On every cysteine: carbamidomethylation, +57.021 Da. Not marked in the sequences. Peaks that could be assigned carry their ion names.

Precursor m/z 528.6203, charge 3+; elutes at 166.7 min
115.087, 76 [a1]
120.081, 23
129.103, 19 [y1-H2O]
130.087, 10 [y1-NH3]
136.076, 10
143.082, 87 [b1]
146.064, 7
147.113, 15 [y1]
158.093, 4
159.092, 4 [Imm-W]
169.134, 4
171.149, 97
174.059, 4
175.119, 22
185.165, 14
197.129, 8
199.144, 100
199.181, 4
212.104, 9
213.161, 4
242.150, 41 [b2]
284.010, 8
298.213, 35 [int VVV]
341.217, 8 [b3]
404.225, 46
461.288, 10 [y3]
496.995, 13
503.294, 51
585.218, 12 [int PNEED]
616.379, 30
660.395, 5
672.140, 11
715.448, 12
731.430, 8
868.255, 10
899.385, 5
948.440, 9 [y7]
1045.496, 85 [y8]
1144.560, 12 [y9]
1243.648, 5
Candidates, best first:
1. (+43.01)-VVVVVPNEEDWKK, 0.99
Elemental formula: C72H114N18O22
Explained intensity: 45%
Cleavages seen: 8 of 12
Protein match: Heterogeneous nuclear ribonucleoprotein U-like protein 2 (HNRNPUL2, Q1KMD3)
Residues: 559-571
Protein's organism: Homo sapiens
Precursor neutral mass: 1582.839 Da
Order taken from the database: N7-D10, W11-K12

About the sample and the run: The sample is from Homo sapiens. Experimental condition: strain: HEK293T; material: cells; method: Q Exactive, data-dependent MS/MS. Protease for the digest: trypsin. Which fragmentation method? HCD.